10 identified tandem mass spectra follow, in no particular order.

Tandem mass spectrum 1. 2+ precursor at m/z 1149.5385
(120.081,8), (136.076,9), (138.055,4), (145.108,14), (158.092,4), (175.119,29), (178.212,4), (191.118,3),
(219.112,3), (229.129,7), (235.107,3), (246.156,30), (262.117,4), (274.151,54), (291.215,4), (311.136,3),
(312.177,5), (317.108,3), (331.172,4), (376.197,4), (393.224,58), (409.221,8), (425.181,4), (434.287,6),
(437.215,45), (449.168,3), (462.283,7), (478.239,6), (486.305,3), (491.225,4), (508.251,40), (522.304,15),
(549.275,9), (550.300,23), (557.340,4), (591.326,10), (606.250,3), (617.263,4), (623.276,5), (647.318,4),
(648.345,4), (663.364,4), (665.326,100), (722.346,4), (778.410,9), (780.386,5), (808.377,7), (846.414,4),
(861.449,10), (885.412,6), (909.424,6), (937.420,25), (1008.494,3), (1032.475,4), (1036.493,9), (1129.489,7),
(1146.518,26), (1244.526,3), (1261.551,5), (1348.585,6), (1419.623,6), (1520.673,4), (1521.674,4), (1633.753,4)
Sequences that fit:
#1 [+144.1021]-EYLDLTASN[+0.9840]NFYVDDFAR: 99%
Calculated mass: 2297.0610 Da; Cleavages seen: 17 of 17; Observed mass: 2297.062 Da; Residues the ladder does not order: none
Peak annotations: 665.326 -> b4, 393.224 -> y3, 274.151 -> b1, 437.215 -> b2, 508.251 -> y4, 246.156 -> y2, 175.119 -> y1, 1146.518 -> y9, 550.300 -> b3, 522.304 -> a3, 145.108 -> cleaved tag, 861.449 -> b6-H2O, 136.076 -> imm Y, 778.410 -> b5, 120.081 -> imm F, 409.221 -> a2, 1129.489 -> y9-NH3, 229.129 -> y2-NH3, 808.377 -> y14-H2O++, 1419.623 -> y12, 1348.585 -> y11, 885.412 -> y7, 1261.551 -> y10, 623.276 -> y5, 722.346 -> y6, 1032.475 -> y8, 376.197 -> y3-NH3, 425.181 -> internal NFY, 158.092 -> y1-NH3, 1521.674 -> y13 13C, 1633.753 -> y14, 647.318 -> b4-H2O, 1520.673 -> y13, 491.225 -> y4-NH3, 262.117 -> internal NF, 606.250 -> y5-NH3, 449.168 -> internal DDFA, 219.112 -> internal FA, 1244.526 -> y10-NH3, 191.118 -> internal FA-CO, 317.108 -> internal SN[+0.9840]N

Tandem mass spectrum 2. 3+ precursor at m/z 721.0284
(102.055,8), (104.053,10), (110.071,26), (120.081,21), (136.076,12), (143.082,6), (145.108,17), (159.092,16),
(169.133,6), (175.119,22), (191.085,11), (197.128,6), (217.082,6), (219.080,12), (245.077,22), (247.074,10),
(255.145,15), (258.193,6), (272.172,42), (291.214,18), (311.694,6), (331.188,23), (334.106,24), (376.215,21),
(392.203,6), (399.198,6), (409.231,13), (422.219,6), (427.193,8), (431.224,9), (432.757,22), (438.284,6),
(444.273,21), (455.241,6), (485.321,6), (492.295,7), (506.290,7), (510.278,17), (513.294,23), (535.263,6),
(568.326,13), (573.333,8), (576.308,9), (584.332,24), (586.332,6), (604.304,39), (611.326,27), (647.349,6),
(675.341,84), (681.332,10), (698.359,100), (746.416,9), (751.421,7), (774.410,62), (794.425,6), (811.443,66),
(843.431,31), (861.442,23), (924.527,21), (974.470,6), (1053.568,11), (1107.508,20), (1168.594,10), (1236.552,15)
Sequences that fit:
#1 [+144.1021]-WLC[+57.0215]AVSMDELLSTTHPR as its M+1 isotope: 99%
Calculated mass: 2159.0625 Da; Cleavages seen: 16 of 16; Observed mass: 2160.063 Da (M+1 peak); Residues the ladder does not order: none
Peak annotations: 698.359 -> y6, 675.341 -> b4, 811.443 -> y7, 774.410 -> b5, 272.172 -> y2, 604.304 -> b3, 843.431 -> b6-H2O, 611.326 -> y5, 110.071 -> imm H, 334.106 -> internal SMD, 331.188 -> b1, 861.442 -> b6, 175.119 -> y1, 245.077 -> internal DE, 924.527 -> y8, 444.273 -> b2, 1107.508 -> b8, 145.108 -> cleaved tag, 510.278 -> y4, 159.092 -> imm W, 1236.552 -> b9, 255.145 -> y2-NH3, 409.231 -> y3, 219.080 -> internal SM, 191.085 -> internal SM-CO, 1053.568 -> y9, 1168.594 -> y10, 681.332 -> y6-NH3, 247.074 -> internal MD, 104.053 -> imm M, 576.308 -> a3, 746.416 -> a5, 427.193 -> internal STTH, 102.055 -> imm E, 647.349 -> a4, 974.470 -> b7-H2O, 392.203 -> y3-NH3, 217.082 -> internal DE-CO

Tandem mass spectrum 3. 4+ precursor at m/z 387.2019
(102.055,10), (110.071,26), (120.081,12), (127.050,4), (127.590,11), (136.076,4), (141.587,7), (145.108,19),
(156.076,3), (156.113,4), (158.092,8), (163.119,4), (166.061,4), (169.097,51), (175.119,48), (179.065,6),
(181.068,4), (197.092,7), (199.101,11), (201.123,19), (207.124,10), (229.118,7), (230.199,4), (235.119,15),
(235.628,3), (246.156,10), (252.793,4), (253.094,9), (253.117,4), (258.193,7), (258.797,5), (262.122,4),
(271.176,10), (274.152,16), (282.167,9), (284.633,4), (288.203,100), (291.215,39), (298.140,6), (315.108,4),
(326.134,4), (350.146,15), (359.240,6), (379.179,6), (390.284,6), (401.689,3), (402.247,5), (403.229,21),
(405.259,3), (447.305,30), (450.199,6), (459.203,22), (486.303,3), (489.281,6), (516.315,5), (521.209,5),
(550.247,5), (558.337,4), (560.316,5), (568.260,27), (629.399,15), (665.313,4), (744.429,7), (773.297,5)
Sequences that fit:
#1 [+144.1021]-HN[+0.9840]GNPHDLLDIR: 90%
#2 [+144.1021]-HNGN[+0.9840]PHDLLDIR: 10%
Calculated mass: 1544.7817 Da; Cleavages seen: 10 of 11; Observed mass: 1544.778 Da; Residues the ladder does not order: G3-N4
Peak annotations (top candidate): 288.203 -> y2, 175.119 -> y1, 568.260 -> b4, 110.071 -> imm H, 459.203 -> b7++, 403.229 -> y3, 201.123 -> internal DL-CO, 145.108 -> cleaved tag, 629.399 -> y5, 235.119 -> internal PH, 350.146 -> internal PHD, 199.101 -> b2++, 207.124 -> internal PH-CO, 271.176 -> y2-NH3, 253.094 -> internal HD, 282.167 -> b1, 158.092 -> y1-NH3, 744.429 -> y6, 229.118 -> internal DL, 141.587 -> b1++, 450.199 -> b7-H2O++, 550.247 -> b4-H2O, 516.315 -> y4, 665.313 -> b5, 284.633 -> b4++, 401.689 -> b6++

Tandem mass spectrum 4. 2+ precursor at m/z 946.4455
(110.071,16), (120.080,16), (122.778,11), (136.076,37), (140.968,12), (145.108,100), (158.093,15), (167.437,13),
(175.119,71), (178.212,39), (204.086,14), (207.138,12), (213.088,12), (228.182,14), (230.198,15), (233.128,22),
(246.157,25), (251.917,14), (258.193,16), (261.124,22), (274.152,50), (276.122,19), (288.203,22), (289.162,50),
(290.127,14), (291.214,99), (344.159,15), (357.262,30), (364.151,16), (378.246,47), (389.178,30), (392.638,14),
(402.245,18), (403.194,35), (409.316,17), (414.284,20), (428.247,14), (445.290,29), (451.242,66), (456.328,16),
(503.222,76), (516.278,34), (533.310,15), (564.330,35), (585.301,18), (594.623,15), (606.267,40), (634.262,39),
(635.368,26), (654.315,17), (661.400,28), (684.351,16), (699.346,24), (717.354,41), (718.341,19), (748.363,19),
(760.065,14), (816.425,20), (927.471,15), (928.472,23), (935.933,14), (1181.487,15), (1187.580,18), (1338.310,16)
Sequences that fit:
#1 [+144.1021]-EN[+0.9840]NMAPYYEALC[+57.0215]K[+144.1021]: 95%
Calculated mass: 1890.8736 Da; Cleavages seen: 10 of 12; Observed mass: 1890.876 Da; Residues the ladder does not order: P6-Y7, Y8-E9
Peak annotations: 145.108 -> cleaved tag, 291.214 -> y1, 503.222 -> b3, 451.242 -> y2, 274.152 -> b1, 606.267 -> a4, 634.262 -> b4, 136.076 -> imm Y, 564.330 -> y3, 389.178 -> b2, 635.368 -> y4, 246.157 -> a1, 1187.580 -> y8, 364.151 -> internal YEA, 927.471 -> y6

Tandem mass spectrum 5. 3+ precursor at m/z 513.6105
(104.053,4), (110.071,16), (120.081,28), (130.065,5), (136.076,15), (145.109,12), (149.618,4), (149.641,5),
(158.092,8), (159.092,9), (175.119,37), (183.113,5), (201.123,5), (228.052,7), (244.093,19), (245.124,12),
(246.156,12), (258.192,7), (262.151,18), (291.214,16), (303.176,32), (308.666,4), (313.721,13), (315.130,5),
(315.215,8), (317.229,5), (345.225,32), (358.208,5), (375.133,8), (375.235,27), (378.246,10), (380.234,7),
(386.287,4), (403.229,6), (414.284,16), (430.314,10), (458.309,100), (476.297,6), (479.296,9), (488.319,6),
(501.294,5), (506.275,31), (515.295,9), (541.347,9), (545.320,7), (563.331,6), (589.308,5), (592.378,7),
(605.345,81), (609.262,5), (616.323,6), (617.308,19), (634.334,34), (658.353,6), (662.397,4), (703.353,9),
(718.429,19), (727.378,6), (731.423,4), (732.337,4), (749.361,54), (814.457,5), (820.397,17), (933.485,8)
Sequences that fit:
#1 [+144.1021]-TVLM[+15.9949]LADQMISR as its M+1 isotope: 99%
Calculated mass: 1536.8126 Da; Cleavages seen: 11 of 11; Observed mass: 1537.810 Da (M+1 peak); Residues the ladder does not order: none
Peak annotations: 458.309 -> b3, 605.345 -> b4, 749.361 -> y6, 175.119 -> y1, 634.334 -> y5, 345.225 -> b2, 506.275 -> y4, 375.235 -> y3, 244.093 -> internal DQ, 617.308 -> y5-NH3, 718.429 -> b5, 262.151 -> y2, 820.397 -> y7, 245.124 -> y2-NH3, 246.156 -> b1, 145.109 -> cleaved tag, 430.314 -> a3, 541.347 -> b4-CH4SO, 375.133 -> internal DQM, 933.485 -> y8, 158.092 -> y1-NH3, 616.323 -> y5-H2O, 183.113 -> internal IS-H2O, 315.130 -> internal ADQ, 358.208 -> y3-NH3, 201.123 -> internal IS, 317.229 -> a2, 732.337 -> y6-NH3, 308.666 -> y5-H2O++, 104.053 -> imm M

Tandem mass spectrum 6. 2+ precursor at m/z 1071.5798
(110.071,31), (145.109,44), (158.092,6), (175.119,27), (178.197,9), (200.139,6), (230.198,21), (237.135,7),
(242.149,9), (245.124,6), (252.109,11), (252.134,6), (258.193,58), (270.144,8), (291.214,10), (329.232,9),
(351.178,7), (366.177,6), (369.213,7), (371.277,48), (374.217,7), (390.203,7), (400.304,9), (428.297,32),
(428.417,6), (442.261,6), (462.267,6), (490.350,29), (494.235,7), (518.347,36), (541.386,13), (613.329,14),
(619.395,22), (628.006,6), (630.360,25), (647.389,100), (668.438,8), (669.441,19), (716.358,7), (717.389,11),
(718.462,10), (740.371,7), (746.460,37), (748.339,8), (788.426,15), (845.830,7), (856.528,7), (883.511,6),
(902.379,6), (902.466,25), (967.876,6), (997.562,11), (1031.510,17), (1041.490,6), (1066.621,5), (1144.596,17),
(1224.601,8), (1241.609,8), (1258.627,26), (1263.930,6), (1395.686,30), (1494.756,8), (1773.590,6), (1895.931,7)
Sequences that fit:
#1 [+144.1021]-LLFEVHNIENASPATVSR as its M+1 isotope: 99%
Calculated mass: 2140.1399 Da; Cleavages seen: 14 of 17; Observed mass: 2141.145 Da (M+1 peak); Residues the ladder does not order: P13-A14, T15-S17
Peak annotations: 647.389 -> b4, 258.193 -> b1, 371.277 -> b2, 145.109 -> cleaved tag, 746.460 -> b5, 518.347 -> b3, 110.071 -> imm H, 1395.686 -> y13, 490.350 -> a3, 175.119 -> y1, 1258.627 -> y12, 630.360 -> y6, 902.466 -> y9, 619.395 -> a4, 230.198 -> a1, 1031.510 -> y10, 1144.596 -> y11, 788.426 -> y8, 613.329 -> y6-NH3, 252.109 -> internal HN, 997.562 -> b7, 717.389 -> y7, 718.462 -> a5, 270.144 -> internal PAT, 1241.609 -> y12-NH3, 1494.756 -> y14, 494.235 -> internal HNIE, 351.178 -> internal VHN, 390.203 -> internal LFE, 237.135 -> internal VH, 369.213 -> internal PATV, 883.511 -> b6, 245.124 -> y2-NH3, 366.177 -> internal EVH, 158.092 -> y1-NH3, 252.134 -> internal PAT-H2O, 462.267 -> y4

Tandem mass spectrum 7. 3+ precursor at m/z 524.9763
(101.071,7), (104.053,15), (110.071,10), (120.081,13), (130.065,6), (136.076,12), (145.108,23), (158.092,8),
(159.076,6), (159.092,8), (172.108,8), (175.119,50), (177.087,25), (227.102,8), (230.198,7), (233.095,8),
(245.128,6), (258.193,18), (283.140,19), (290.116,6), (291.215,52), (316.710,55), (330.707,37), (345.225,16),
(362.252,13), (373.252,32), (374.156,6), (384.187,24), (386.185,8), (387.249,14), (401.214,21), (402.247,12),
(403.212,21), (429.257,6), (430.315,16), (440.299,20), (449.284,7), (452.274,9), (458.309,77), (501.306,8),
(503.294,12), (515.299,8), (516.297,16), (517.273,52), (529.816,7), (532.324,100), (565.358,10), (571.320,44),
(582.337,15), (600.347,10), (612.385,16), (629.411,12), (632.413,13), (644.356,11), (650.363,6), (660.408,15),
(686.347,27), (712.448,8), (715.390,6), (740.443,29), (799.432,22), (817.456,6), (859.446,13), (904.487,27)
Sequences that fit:
#1 [+144.1021]-K[+144.1021]GWILDGIPER as its M+1 isotope: 99%
Calculated mass: 1570.9075 Da; Cleavages seen: 7 of 10; Observed mass: 1571.907 Da (M+1 peak); Residues the ladder does not order: K1-W3, P9-E10
Peak annotations: 175.119 -> y1, 571.320 -> y5, 330.707 -> b3++, 686.347 -> y6, 384.187 -> y3-NH3, 145.108 -> cleaved tag, 799.432 -> y7, 401.214 -> y3, 660.408 -> b3, 387.249 -> b4++, 632.413 -> a3, 159.092 -> imm W, 501.306 -> b6++, 158.092 -> y1-NH3, 529.816 -> b7++

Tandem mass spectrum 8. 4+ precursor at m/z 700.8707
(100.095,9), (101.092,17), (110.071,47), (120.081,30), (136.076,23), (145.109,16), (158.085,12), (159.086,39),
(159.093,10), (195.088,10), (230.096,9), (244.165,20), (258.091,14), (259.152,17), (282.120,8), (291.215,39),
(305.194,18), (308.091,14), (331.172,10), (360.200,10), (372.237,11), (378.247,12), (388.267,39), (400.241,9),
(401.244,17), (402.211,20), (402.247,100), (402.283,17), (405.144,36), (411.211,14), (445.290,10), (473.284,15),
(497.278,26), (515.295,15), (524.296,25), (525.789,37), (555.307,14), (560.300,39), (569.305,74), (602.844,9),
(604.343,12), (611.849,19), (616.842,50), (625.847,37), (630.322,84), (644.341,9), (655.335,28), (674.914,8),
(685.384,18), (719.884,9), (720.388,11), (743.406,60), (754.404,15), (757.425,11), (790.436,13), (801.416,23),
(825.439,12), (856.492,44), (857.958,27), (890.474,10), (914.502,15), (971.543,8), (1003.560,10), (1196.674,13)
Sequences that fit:
#1 [+144.1021]-HEIMVAPDK[+144.1021]EYLLIVIQNPC[+57.0215]E as its M+1 isotope: 85%
#2 [+144.1021]-HEIMVAPDK[+144.1021]EYLLIVIQN[+0.9840]PC[+57.0215]E: 10%
Calculated mass: 2798.4590 Da; Cleavages seen: 11 of 20; Observed mass: 2799.454 Da (M+1 peak); Residues the ladder does not order: H1-E2, P7-E10, I14-N18, C20-E21
Peak annotations (top candidate): 110.071 -> imm H, 405.144 -> y3, 655.335 -> b4, 857.958 -> b12++, 524.296 -> b3, 801.416 -> b11++, 136.076 -> imm Y, 145.109 -> cleaved tag, 754.404 -> b5, 914.502 -> b13++, 308.091 -> y2, 411.211 -> b2, 825.439 -> b6, 720.388 -> b10++ 13C, 719.884 -> b10++

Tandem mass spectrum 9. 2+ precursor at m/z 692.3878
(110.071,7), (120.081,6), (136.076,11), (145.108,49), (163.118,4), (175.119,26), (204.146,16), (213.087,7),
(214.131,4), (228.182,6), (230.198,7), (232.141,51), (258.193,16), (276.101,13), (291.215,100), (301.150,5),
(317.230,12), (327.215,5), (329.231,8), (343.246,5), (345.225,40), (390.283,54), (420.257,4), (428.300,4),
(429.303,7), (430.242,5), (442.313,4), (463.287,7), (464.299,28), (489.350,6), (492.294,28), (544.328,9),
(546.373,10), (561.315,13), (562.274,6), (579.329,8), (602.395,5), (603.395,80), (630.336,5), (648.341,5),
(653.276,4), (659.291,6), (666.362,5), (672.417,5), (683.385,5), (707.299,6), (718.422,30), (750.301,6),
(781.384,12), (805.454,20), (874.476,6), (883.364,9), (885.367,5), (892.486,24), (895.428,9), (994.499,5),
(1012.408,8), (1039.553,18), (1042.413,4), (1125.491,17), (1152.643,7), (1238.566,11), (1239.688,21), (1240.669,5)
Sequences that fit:
#1 [+144.1021]-SLFSSN[+0.9840]GGVVK[+144.1021]: 99%
Calculated mass: 1382.7649 Da; Cleavages seen: 10 of 10; Observed mass: 1382.761 Da; Residues the ladder does not order: none
Peak annotations: 291.215 -> y1, 603.395 -> y5, 390.283 -> y2, 232.141 -> b1, 145.108 -> cleaved tag, 345.225 -> b2, 718.422 -> y6, 492.294 -> b3, 464.299 -> a3, 892.486 -> y8, 805.454 -> y7, 1039.553 -> y9, 204.146 -> a1, 561.315 -> b4-H2O, 317.230 -> a2, 781.384 -> b6, 546.373 -> y4, 895.428 -> b8, 579.329 -> b4, 1152.643 -> y10, 120.081 -> imm F, 874.476 -> y8-H2O, 489.350 -> y3, 648.341 -> b5-H2O, 327.215 -> b2-H2O, 683.385 -> parent-H2O++, 666.362 -> b5, 994.499 -> b9

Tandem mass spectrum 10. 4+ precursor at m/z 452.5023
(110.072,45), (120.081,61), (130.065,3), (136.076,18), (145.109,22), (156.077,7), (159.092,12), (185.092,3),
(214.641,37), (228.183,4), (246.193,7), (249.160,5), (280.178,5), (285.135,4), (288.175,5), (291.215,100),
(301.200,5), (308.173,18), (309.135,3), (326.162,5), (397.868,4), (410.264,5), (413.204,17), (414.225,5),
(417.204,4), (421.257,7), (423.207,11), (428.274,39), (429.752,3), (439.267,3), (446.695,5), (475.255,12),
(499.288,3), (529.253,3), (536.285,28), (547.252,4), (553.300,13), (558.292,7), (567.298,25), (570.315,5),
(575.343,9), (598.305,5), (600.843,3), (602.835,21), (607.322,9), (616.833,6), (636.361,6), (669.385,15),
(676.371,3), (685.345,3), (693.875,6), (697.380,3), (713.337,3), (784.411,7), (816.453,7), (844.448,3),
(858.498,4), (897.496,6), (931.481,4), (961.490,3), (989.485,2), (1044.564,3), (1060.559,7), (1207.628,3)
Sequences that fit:
#1 [+144.1021]-YLN[+0.9840]AWRPSVFHK[+144.1021]: 99%
Calculated mass: 1805.9821 Da; Cleavages seen: 9 of 11; Observed mass: 1805.980 Da; Residues the ladder does not order: W5-R6, P7-S8
Peak annotations: 291.215 -> y1, 120.081 -> imm F, 110.072 -> imm H, 428.274 -> y2, 214.641 -> y2++, 536.285 -> b3, 567.298 -> b8++, 145.109 -> cleaved tag, 136.076 -> imm Y, 308.173 -> b1, 159.092 -> imm W, 475.255 -> b6++, 607.322 -> b4, 575.343 -> y3, 558.292 -> b8-H2O++, 421.257 -> b2, 693.875 -> y10++, 636.361 -> y9++, 616.833 -> b9++, 280.178 -> a1, 410.264 -> y2-H2O, 414.225 -> internal AWR, 288.175 -> y3++, 858.498 -> y6, 285.135 -> internal FH, 499.288 -> y7-NH3++, 529.253 -> internal N[+0.9840]AWR, 185.092 -> internal PS, 600.843 -> y8++, 429.752 -> y6++

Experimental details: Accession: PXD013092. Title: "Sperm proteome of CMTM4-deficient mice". Sample organism: Mus musculus. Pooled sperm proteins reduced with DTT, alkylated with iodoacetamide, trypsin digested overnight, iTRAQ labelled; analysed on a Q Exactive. Conditions of this sample: material: sperm; itraq mix: Cmtm4 knockout and wild type. Digestion protease: trypsin. Tandem mass spectra were obtained on Q Exactive.